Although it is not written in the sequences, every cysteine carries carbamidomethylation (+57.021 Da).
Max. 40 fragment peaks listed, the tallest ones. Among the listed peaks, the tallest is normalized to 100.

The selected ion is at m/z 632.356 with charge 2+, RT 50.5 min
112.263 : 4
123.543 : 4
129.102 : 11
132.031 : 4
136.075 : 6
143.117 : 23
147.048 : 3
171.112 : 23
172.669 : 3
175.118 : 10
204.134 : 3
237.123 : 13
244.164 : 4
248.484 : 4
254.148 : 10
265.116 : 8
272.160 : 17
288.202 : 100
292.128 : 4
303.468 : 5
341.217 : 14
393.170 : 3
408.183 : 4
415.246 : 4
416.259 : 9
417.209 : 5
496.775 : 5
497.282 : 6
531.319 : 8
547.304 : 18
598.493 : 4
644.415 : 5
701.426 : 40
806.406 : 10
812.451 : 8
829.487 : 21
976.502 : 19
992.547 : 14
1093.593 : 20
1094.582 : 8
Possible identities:
- AVTYQGIKDIR [0.99]
Modifications: none
Organism: Bacillus atrophaeus
Order not fixed by the main ion series: A1-V2, K8-D9
Fragment assignments:
288.20  y2
701.43  y6
143.12  a2
171.11  b2
829.49  y7
1093.59  y9
976.50  b9
547.30  y9++
272.16  b3
992.55  y8
237.12  internal TY-CO
175.12  y1
254.15  b3-H2O
265.12  internal TY
812.45  y7-NH3
531.32  y4
136.08  immonium Y
644.42  y5
417.21  b4-H2O
496.78  y8++
415.25  y7++
244.16  a3
292.13  internal YQ

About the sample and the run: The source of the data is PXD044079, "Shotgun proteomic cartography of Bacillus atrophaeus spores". The sample derives from Bacillus atrophaeus ATCC 9372. The sample: strain: ATCC 9372; material: spores; extract: SDS-PAGE single band, trypsin digest. Peptides were generated by digestion with trypsin. For these measurements the instrument was Q Exactive HF.